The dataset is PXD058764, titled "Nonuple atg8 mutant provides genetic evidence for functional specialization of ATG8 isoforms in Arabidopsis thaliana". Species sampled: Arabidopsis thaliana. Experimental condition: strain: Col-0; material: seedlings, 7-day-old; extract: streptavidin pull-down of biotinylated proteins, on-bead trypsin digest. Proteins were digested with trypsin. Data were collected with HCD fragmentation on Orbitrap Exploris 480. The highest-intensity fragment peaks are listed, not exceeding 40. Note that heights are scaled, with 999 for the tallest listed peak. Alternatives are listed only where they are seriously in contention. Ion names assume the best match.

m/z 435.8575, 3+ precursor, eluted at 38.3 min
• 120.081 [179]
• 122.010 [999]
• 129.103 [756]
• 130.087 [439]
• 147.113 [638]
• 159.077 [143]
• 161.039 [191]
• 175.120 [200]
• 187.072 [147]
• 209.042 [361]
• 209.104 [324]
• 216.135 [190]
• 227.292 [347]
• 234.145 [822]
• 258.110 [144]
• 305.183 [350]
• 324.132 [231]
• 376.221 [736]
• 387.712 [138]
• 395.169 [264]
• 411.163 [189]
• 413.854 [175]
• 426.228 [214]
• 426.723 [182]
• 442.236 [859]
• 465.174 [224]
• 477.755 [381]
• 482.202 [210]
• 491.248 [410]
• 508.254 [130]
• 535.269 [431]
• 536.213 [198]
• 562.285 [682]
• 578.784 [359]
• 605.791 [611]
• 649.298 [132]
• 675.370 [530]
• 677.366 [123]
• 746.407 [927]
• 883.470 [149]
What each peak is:
147.11 y1
234.15 y2
305.18 y3
376.22 y4
491.25 y5
562.29 y6
675.37 y7
746.41 y8
883.47 y9
442.24 y9^2
477.76 y10^2
535.27 y11^2
578.78 y12^2
129.10 y1-H2O
130.09 y1-NH3
216.14 y2-H2O
122.01 a1
209.04 a2
159.08 internal AS
187.07 internal DA
209.10 internal AH
258.11 internal ADA
324.13 internal DAH
395.17 internal DAHA
411.16 internal SDAH
Likeliest peptide: C[Methylthio]SDAHAIADAASK (confidence 0.99)
Chemical formula: C51H84N16O20S2
Theoretical neutral mass: 1304.5489 Da
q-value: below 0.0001